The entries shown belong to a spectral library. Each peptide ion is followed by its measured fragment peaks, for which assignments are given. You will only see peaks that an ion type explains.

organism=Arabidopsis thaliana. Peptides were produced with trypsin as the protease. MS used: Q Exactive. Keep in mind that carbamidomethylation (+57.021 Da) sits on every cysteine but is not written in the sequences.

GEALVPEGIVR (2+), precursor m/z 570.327
159.077[12] a2
175.119[27] y1
187.072[28] b2
258.110[41] b3
343.200[7] a4
371.192[19] b4
444.295[8] y4
670.391[100] y6
769.448[25] y7
882.536[7] y8
Confidence in the match: firm

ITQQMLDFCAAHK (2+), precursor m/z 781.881
120.082[63] imm F
129.103[100] y1-H2O
130.087[30] y1-NH3
147.114[49] y1
187.145[31] a2
197.130[32] b2-H2O
209.104[14] internal AH
212.105[14] internal TQ-H2O
215.140[31] b2
230.113[27] internal TQ
257.126[13] internal QQ
266.162[13] y2-H2O
284.173[41] y2
325.191[35] b3-H2O
358.172[14] internal TQQ
376.189[10] internal LDF
471.253[9] b4
586.278[37] y5
665.808[30] y11-H2O²⁺
733.348[59] y6
848.377[57] y7
961.461[90] y8
1092.499[56] y9
1202.550[10] y10-H2O
1203.528[39] y10-NH3
1220.558[30] y10
Confidence in the match: firm